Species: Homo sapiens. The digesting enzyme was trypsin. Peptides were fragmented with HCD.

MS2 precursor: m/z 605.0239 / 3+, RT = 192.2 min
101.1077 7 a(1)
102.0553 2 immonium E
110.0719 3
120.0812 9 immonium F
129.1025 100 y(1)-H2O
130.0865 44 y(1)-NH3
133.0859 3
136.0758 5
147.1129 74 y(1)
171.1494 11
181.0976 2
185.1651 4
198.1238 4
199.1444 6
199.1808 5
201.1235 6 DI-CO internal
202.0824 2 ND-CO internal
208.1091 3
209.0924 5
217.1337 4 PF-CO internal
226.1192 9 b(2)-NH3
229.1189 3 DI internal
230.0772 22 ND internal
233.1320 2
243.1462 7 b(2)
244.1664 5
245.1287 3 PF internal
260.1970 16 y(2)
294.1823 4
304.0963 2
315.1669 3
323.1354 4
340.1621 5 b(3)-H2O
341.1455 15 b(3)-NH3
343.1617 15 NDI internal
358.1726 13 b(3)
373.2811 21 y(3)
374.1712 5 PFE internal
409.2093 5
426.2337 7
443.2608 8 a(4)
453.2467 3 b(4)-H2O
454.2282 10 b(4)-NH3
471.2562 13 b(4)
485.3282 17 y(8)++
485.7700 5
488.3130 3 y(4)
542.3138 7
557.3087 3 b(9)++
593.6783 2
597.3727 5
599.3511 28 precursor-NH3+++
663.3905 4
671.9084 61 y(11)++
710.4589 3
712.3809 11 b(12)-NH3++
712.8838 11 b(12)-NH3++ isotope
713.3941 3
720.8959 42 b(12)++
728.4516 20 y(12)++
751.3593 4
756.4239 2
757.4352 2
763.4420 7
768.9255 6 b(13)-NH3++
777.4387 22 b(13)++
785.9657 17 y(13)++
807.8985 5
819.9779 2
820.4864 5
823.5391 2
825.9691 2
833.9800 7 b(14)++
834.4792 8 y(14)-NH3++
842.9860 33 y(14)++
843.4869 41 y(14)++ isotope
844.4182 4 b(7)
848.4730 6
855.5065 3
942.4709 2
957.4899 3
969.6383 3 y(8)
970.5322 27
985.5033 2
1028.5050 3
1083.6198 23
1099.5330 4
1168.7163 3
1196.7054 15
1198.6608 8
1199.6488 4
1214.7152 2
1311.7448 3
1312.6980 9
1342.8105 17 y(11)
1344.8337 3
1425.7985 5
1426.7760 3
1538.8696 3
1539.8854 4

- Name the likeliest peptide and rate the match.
  KNDIPFELRIVDLIK
Estimated confidence: 0.99
Other contenders: none